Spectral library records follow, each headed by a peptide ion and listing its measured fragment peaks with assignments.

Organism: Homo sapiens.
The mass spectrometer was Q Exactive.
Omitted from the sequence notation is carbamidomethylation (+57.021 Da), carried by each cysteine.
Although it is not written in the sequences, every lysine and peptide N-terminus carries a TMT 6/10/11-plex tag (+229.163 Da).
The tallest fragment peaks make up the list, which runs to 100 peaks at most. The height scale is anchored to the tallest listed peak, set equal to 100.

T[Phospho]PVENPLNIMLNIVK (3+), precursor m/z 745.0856
100.04 / 2%
101.07 / 3%
102.06 / 6% = E immonium
104.05 / 8% = M immonium
110.07 / 5%
115.09 / 4%
116.07 / 4%
120.08 / 15%
136.08 / 9%
138.06 / 9%
141.10 / 5%
144.07 / 1%
155.08 / 4%
155.12 / 2%
167.08 / 7%
168.07 / 2%
168.10 / 8%
169.10 / 5%
169.13 / 17% = int. PV-28
173.13 / 3%
173.15 / 6%
175.12 / 5%
175.16 / 3%
176.16 / 7%
181.06 / 2%
183.11 / 8%
183.15 / 22% = int. PL-28
185.09 / 2%
195.08 / 3%
196.10 / 3%
197.13 / 8% = int. PV
198.09 / 2%
199.07 / 1%
199.11 / 3%
200.14 / 16% = int. LN-28
201.12 / 3%
204.09 / 4%
211.11 / 3%
211.14 / 12% = int. PL
212.10 / 5% = int. NP
213.09 / 3%
215.14 / 3%
217.14 / 10% = int. IM-28
226.08 / 5% = int. EN-18
226.12 / 3%
227.10 / 3%
228.13 / 23% = int. LN
230.17 / 35% = cleaved tag
238.12 / 5%
240.13 / 2%
244.09 / 8% = int. EN
245.13 / 8% = int. IM
248.18 / 10%
266.15 / 9%
274.09 / 3%
280.17 / 4%
284.16 / 3%
299.14 / 3%
313.21 / 19%
325.19 / 51% = int. NPL
331.25 / 3%
341.22 / 3% = int. LNI
359.17 / 10% = int. NIM
375.27 / 4%
376.28 / 86% = y1
379.23 / 3%
411.18 / 24% = b1
425.70 / 3%
438.27 / 6% = int. PLNI
439.23 / 6% = int. NPLN
473.33 / 5%
474.23 / 8%
474.34 / 4%
475.34 / 100% = y2
485.33 / 2%
489.36 / 2%
505.32 / 8%
576.36 / 5%
588.43 / 18% = y3
598.41 / 1%
607.31 / 15% = b3
638.37 / 2% = b4-98
644.33 / 7%
677.40 / 7%
685.45 / 4% = y4-17
694.68 / 3%
702.47 / 23% = y4
736.35 / 11% = b4
752.41 / 10% = b5-98
798.53 / 3% = y5-17
815.56 / 11% = y5
832.38 / 4% = b5-18
833.37 / 2% = b5-17
849.39 / 3%
850.39 / 60% = b5
861.53 / 2%
877.48 / 3%
946.60 / 4% = y6
1060.53 / 3% = b7
1174.58 / 6% = b8
Chance of being right: 99%